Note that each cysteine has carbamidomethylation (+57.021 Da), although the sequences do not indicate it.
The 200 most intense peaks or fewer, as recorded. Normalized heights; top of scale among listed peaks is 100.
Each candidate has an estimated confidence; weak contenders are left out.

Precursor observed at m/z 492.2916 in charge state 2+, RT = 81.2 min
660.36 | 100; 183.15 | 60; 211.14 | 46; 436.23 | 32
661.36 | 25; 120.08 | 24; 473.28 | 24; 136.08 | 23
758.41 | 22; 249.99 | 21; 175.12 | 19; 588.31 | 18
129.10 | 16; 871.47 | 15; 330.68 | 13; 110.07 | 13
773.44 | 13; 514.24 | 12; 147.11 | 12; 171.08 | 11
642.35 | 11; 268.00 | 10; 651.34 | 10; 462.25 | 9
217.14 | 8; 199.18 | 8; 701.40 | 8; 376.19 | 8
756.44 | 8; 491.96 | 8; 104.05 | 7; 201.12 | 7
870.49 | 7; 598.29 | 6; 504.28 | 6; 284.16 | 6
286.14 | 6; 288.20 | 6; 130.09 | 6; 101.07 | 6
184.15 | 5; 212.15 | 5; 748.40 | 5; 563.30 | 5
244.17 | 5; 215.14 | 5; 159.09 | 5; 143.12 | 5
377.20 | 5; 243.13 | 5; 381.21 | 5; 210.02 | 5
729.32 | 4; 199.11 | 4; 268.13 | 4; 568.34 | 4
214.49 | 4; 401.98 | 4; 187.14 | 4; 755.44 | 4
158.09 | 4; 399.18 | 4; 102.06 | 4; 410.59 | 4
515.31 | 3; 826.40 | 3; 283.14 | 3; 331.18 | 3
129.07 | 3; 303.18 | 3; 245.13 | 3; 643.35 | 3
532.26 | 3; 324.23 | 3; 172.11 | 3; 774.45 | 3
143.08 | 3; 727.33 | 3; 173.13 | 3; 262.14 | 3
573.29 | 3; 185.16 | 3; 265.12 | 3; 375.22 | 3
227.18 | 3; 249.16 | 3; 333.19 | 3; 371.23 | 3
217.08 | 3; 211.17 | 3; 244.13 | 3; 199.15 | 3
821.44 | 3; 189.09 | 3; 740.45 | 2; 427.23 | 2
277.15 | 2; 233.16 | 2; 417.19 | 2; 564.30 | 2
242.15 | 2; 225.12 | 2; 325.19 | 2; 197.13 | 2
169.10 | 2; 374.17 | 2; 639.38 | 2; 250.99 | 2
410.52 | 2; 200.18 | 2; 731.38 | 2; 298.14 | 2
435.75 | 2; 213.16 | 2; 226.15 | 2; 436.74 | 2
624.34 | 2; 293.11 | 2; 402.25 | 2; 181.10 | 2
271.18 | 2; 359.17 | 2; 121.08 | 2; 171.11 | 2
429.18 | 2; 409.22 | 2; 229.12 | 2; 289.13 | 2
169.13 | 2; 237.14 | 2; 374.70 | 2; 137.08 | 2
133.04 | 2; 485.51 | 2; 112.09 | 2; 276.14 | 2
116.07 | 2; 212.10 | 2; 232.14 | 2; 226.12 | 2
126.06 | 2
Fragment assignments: 147.11 y1, 262.14 y2, 375.22 y3, 462.25 y4, 563.30 y5, 660.36 y6, 330.68 y6²⁺, 773.44 y7, 870.49 y8, 435.75 y8²⁺, 211.14 b2, 324.23 b3, 129.10 y1-H2O, 130.09 y1-NH3, 244.13 y2-H2O, 642.35 y6-H2O, 755.44 y7-H2O, 427.23 y8-NH3²⁺, 183.15 a2, 268.13 PTS-H2O internal, 286.14 PTS internal, 184.15 a2 iso1, 212.15 b2 iso1, 331.18 y6²⁺ iso1, 564.30 y5 iso1, 643.35 y6-H2O iso1, 661.36 y6 iso1
Sequence: LPIPTSLDK
Match confidence: confident
Next best: nothing close
PTMs: none
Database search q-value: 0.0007
Neutral mass: 982.569 Da
Residues whose order the peaks leave open: none

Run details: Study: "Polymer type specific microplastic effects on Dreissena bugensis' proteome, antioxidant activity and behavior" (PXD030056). The biological source of the sample is Dreissena rostriformis bugensis. Quagga mussels (Dreissena bugensis) were exposed for nine days to microplastic particles of polyamide, polyethylene terephthalate, polystyrene or polylactic acid, or to ground mussel shell as a natural particle control. Behaviour, antioxidant enzyme activity and the digestive gland proteome were compared between exposure groups. Conditions of this sample: material: digestive gland. Protein cleavage by trypsin. Acquisition instrument: Q Exactive HF-X.